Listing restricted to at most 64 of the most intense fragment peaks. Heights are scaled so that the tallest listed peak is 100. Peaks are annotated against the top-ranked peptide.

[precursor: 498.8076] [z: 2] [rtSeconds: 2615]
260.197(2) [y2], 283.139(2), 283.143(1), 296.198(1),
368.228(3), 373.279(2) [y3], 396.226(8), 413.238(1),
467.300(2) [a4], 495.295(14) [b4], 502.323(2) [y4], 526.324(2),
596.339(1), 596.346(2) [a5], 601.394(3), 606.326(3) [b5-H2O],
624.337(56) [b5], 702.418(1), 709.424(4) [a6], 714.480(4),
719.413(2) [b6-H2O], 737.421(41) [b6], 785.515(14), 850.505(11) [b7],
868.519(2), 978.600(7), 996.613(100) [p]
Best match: [Gln->pyro-Glu]-QVRKELIK (confidence 85%)
Mods: cyclisation to pyroglutamate on the N-terminus; Monoisotopic mass: 995.6128 Da; Precursor mass error: -12.1 ppm; Intensity explained: 83%; Backbone bonds with an ion: 4 of 7; Order not fixed by the main ion series: Q1-K4

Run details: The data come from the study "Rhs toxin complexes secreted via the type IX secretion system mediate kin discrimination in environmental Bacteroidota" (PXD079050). Sample from Chryseobacterium nematophagum. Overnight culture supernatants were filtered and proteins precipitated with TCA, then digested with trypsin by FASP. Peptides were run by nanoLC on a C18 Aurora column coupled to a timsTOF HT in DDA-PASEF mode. Conditions of this sample: material: culture supernatant (secreted proteins); time: overnight culture; extract: TCA precipitation. The protease here was trypsin. Mass spectrometer used: timsTOF HT.